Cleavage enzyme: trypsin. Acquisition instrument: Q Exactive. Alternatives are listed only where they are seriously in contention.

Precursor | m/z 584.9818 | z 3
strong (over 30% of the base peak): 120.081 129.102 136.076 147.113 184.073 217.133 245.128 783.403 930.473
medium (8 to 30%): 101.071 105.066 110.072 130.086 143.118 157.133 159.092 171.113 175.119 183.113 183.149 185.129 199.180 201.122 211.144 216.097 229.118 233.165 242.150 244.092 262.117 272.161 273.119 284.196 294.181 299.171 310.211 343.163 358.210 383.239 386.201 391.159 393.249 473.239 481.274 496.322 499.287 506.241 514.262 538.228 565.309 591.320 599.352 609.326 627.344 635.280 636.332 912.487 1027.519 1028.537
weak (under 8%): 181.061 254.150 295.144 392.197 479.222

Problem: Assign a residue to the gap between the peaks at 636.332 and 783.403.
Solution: Gap 147.071: phenylalanine (F), residue mass 147.068.

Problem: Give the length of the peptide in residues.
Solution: Residue count: 16.

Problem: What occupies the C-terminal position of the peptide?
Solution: K, that is, lysine.

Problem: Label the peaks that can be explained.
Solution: 147.113 is y1+ +K; 294.181 is y2+ +F; 393.249 is y3+ +V; 636.332 is y5+ +NE; 783.403 is y6+ +F; 930.473 is y7+ +F; 1027.519 is y8+ +P; 514.262 is y8++; 216.097 is b2+ +SQ; 273.119 is b3+ +G; 386.201 is b4+ +I; 499.287 is b5+ +L; 627.344 is b7+ +AG; 129.102 is y1-H2O+; 130.086 is y1-NH3+; 481.274 is b5-H2O+; 609.326 is b7-H2O+; 245.128 is a3+; 358.210 is a4+; 599.352 is a7+; 242.150 is internal-LAG; 254.150 is internal-GVP; 284.196 is internal-GIL; 299.171 is internal-QGI; 343.163 is internal-NEV; 391.159 is internal-FNE; 392.197 is internal-PFF; 506.241 is internal-PFFN; 538.228 is internal-FFNE; 635.280 is internal-PFFNE; 101.071 is Imm-Q; 120.081 is Imm-F

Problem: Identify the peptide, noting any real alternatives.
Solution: SQGILAGVPFFNEVFK (firm)

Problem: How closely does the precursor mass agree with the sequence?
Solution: The computed m/z is 584.9822; the error is therefore -0.6 ppm.